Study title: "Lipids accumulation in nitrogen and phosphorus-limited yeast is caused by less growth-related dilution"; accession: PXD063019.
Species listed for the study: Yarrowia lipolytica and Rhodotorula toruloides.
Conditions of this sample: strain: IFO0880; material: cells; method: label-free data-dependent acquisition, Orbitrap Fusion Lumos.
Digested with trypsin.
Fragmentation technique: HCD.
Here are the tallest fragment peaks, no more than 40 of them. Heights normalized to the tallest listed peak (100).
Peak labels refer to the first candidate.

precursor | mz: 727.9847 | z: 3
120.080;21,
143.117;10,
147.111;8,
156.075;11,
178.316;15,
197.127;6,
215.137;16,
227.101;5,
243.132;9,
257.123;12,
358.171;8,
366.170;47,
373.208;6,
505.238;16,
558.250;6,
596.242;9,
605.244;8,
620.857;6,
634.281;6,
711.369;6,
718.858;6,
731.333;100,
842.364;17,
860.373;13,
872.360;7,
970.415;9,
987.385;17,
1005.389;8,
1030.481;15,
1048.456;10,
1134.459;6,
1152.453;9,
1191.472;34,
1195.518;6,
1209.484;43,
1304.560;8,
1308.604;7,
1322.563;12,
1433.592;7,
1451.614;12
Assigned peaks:
mz,ion
156.08,y1 +H
257.12,y2 +T
358.17,y3 +T
505.24,y4 +F
634.28,y5 +E
731.33,y6 +P
366.17,y6^2
860.37,y7 +E
1030.48,y9 +GL
970.42,y16^2
243.13,b2 +EI
1005.39,b8
1152.45,b9 +F
1209.48,b10 +G
605.24,b10^2
1322.56,b11 +L
1451.61,b12 +E
842.36,y7-H2O
872.36,b7-H2O
987.39,b8-H2O
1134.46,b9-H2O
1191.47,b10-H2O
596.24,b10-H2O^2
1304.56,b11-H2O
1433.59,b12-H2O
215.14,a2
227.10,int EP
120.08,imm. F
Potential peptides:
#1 EIESHFM(ox)DFGLEPEFTTH (0.70)
#2 EIESH(ox)FMDFGLEPEFTTH (0.25)
Same sequence; the site is what is uncertain.
Observed mass: 2180.932 Da